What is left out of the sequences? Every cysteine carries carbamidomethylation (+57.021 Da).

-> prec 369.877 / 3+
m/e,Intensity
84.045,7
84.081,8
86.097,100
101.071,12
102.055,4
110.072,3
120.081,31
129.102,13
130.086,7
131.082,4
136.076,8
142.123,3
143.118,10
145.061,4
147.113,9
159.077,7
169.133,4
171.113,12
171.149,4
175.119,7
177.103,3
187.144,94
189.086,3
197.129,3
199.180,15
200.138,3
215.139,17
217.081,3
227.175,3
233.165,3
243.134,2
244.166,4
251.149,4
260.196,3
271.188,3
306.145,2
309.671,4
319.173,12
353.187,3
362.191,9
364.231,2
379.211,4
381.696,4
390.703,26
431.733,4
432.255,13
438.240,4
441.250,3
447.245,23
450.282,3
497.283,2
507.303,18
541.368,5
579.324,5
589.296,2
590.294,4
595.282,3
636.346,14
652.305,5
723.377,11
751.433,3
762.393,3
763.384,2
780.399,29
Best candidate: TLLGSQ[+0.9840]GFRK [99%]
PTMs: deamidation on Q6
Chemical formula: C49H82N14O15
Monoisotopic mass: 1106.6084 Da
Intensity explained: 75%
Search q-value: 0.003
Order not shown by the fragments: T1-L2, F8-R9
What each peak is:
| m/z | ion |
|---|---|
| 84.08 | Imm-K-NH3 |
| 86.10 | Imm-L/I |
| 120.08 | Imm-F |
| 129.10 | y(1)-H2O |
| 130.09 | y(1)-NH3 |
| 143.12 | internal LG-CO |
| 145.06 | internal GS |
| 147.11 | y(1) |
| 171.11 | internal LG |
| 187.14 | a(2) |
| 189.09 | internal SQ[+0.9840]-CO |
| 197.13 | b(2)-H2O |
| 199.18 | internal LL-CO |
| 215.14 | b(2) |
| 217.08 | internal SQ[+0.9840] |
| 227.18 | internal LL |
| 353.19 | y(6)-H2O++ |
| 362.19 | y(6)++ |
| 381.70 | y(7)-H2O++ |
| 390.70 | y(7)++ |
| 438.24 | y(8)-H2O++ |
| 447.25 | y(8)++ |
| 450.28 | y(3) |
| 507.30 | y(4) |
| 636.35 | y(5) |
| 723.38 | y(6) |
| 762.39 | y(7)-H2O |
| 780.40 | y(7) |

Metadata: Proteolysis: trypsin. The peptides were measured on Q Exactive HF.